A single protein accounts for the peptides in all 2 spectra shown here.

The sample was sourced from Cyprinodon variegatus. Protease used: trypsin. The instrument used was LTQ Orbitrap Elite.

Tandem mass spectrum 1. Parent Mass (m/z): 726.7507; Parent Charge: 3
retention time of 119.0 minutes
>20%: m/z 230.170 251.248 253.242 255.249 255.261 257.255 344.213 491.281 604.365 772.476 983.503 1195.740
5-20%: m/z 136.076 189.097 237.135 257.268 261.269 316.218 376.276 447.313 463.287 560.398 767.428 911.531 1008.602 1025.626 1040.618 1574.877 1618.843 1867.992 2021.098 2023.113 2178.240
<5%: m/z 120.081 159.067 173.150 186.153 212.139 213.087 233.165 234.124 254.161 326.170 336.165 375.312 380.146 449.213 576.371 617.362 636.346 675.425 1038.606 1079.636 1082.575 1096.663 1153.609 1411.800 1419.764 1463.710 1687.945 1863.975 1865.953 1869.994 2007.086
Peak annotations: [(376.28, "y1+ +K[TMT6plex]"), (447.31, "y2+ +A"), (560.40, "y3+ +L"), (675.43, "y4+ +D"), (772.48, "y5+ +P"), (1025.63, "y7+ +PR"), (1096.66, "y8+ +A"), (1195.74, "y9+ +V"), (1411.80, "y11+ +TD"), (1574.88, "y12+ +Y"), (1687.95, "y13+ +I"), (344.21, "b1+ +[TMT6plex]-N"), (491.28, "b2+ +F"), (604.37, "b3+ +I"), (767.43, "b4+ +Y"), (983.50, "b6+ +TD"), (1082.58, "b7+ +V"), (1153.61, "b8+ +A"), (1618.84, "b12+"), (1008.60, "y7-NH3+"), (1079.64, "y8-NH3+"), (316.22, "a1+"), (463.29, "a2+"), (576.37, "a3+"), (2178.24, "precursor+"), (326.17, "internal PDL"), (380.15, "internal YTD"), (120.08, "Imm-F"), (136.08, "Imm-Y"), (230.17, "intact tag")]
Proposed sequence: [TMT6plex]-NFIYTDVAPRPDLAK[TMT6plex]
Est. probability: 99%

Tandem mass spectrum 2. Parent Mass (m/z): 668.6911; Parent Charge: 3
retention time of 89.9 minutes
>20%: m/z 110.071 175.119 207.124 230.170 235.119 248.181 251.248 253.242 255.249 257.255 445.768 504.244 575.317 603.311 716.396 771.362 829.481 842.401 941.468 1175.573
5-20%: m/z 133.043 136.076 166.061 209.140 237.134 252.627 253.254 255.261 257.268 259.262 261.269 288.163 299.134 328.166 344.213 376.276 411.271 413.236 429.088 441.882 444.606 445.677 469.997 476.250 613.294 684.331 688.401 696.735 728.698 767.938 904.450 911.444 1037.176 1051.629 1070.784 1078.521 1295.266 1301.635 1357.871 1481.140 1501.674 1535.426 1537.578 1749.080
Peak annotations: [(175.12, "y1+ +R"), (613.29, "y5+"), (684.33, "y6+ +A"), (771.36, "y7+ +S"), (842.40, "y8+ +A"), (941.47, "y9+ +V"), (1078.52, "y10+ +H"), (1175.57, "y11+ +P"), (344.21, "b1+ +[TMT6plex]-N"), (504.24, "b2+ +C[Carbamidomethyl]"), (603.31, "b3+ +V"), (716.40, "b4+ +I"), (829.48, "b5+ +L"), (476.25, "a2+"), (575.32, "a3+"), (688.40, "a4+"), (207.12, "internal PH-CO"), (209.14, "internal HV-CO"), (235.12, "internal PH"), (237.13, "internal HV"), (110.07, "Imm-H"), (133.04, "Imm-C(cam)"), (136.08, "Imm-Y"), (230.17, "intact tag")]
Proposed sequence: [TMT6plex]-NC[Carbamidomethyl]VILPHVASASYSTR
Est. probability: 99%

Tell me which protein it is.
Glyoxylate reductase/hydroxypyruvate reductase (A0A3Q2GP95).

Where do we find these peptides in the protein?
NFIYTDVAPRPDLAK (209-223), NCVILPHVASASYSTR (317-332).

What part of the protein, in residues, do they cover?
Out of 358 residues, 31; that is 9%.